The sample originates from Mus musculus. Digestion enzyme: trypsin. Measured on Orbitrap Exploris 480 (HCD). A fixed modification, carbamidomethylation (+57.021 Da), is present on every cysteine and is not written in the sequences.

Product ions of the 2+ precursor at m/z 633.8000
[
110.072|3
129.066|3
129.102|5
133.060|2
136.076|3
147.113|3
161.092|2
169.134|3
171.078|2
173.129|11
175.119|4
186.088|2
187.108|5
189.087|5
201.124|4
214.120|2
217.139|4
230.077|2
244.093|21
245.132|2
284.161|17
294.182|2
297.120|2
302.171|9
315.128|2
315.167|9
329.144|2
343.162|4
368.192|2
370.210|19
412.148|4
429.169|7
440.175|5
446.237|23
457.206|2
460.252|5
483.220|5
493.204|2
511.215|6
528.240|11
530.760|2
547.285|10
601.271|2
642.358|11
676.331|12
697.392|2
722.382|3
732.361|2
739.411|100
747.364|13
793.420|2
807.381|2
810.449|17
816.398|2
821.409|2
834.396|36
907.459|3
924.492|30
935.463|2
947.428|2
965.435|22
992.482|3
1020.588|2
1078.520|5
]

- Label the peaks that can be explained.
  161.092 → a2
171.078 → b2-H2O
175.119 → y1
189.087 → b2
284.161 → b3-H2O
302.171 → b3
460.252 → y4
483.220 → y9²⁺
530.760 → y10-H2O²⁺
547.285 → y5
676.331 → y6
747.364 → y7
834.396 → y8
947.428 → y9-H2O
965.435 → y9
1078.520 → y10

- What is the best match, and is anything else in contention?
  - TSLMSAESPTSR	highly likely

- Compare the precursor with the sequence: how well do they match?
  The computed m/z is 633.8034; the error is therefore -5.3 ppm.

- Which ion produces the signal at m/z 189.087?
  The signal at m/z 189.087 is annotated b2: the first 2 residues (TS), charge 1+.